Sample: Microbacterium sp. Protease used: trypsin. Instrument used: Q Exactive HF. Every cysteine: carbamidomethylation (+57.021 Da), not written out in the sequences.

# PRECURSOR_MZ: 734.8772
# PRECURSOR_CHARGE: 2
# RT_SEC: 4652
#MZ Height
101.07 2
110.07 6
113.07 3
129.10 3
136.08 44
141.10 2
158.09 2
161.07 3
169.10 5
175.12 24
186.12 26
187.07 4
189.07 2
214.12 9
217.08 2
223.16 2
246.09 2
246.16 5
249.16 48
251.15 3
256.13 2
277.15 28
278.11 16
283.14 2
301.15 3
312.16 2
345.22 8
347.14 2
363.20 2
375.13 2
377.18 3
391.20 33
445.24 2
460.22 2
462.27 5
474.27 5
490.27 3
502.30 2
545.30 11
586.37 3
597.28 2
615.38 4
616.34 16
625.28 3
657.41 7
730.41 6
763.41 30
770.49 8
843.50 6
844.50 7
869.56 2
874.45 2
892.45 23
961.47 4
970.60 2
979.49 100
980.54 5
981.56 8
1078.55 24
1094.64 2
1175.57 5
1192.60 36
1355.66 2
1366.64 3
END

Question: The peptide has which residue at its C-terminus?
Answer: Arginine, i.e. R.

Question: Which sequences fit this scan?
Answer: LYNVSEFAAEVAR
Confidence: 99%

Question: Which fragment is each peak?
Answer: immonium Y at 136.08; y1-NH3 at 158.09; y1 at 175.12; int. NV-CO at 186.12; int. NV at 214.12; int. SE at 217.08; y2 at 246.16; a2 at 249.16; b2 at 277.15; int. YN at 278.11; int. NVS-H2O at 283.14; int. NVS at 301.15; y3 at 345.22; a3 at 363.20; int. YNV at 377.18; b3 at 391.20; a4 at 462.27; y4 at 474.27; b4 at 490.27; y5 at 545.30; y6 at 616.34; y7 at 763.41; y8-H2O at 874.45; y8 at 892.45; y9-H2O at 961.47; y9 at 979.49; y10 at 1078.55; y11-NH3 at 1175.57; y11 at 1192.60; y12 at 1355.66
Likely co-fragmented peptide: GMGELHLDILVDR [z=2] - b2 at 189.07; b3 at 246.09; b4 at 375.13; y4 at 502.30; y5 at 615.38; b6 at 625.28; y6 at 730.41; y7 at 843.50